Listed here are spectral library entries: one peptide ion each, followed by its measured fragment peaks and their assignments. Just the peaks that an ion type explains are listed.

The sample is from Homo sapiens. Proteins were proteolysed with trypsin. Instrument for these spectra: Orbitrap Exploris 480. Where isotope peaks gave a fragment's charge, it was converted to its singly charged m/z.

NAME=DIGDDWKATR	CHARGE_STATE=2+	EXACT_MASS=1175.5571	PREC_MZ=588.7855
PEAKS
159.092|6 [immonium W]
173.056|1 [internal GD]
175.119|6 [y1]
201.123|76 [a2]
229.118|10 [b2]
276.167|4 [y2]
286.139|2 [b3]
288.083|2 [internal GDD]
315.182|1 [internal WK]
347.204|13 [y3]
401.167|1 [b4]
474.161|1 [internal GDDW]
475.299|12 [y4]
516.194|1 [b5]
644.352|2 [y5-NH3]
661.378|27 [y5]
759.378|1 [y6-NH3]
776.405|21 [y6]
891.431|13 [y7]
930.443|5 [y8-H2O]
948.454|100 [y8]
1061.538|11 [y9]
1176.564|14 [parent]
$$$$
Estimated probability: 99%

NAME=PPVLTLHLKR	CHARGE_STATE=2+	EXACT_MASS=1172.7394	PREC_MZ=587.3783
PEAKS
167.118|3 [a2]
175.119|32 [y1]
195.113|5 [b2]
294.182|7 [b3]
310.214|5 [internal PVL]
407.267|4 [b4]
416.299|3 [y3]
508.314|2 [b5]
553.361|11 [y4]
666.443|9 [y5]
767.490|28 [y6]
880.574|54 [y7]
979.640|29 [y8]
999.642|4 [b9]
1058.681|4 [y9-H2O]
1076.696|100 [y9]
$$$$
Estimated probability: 99%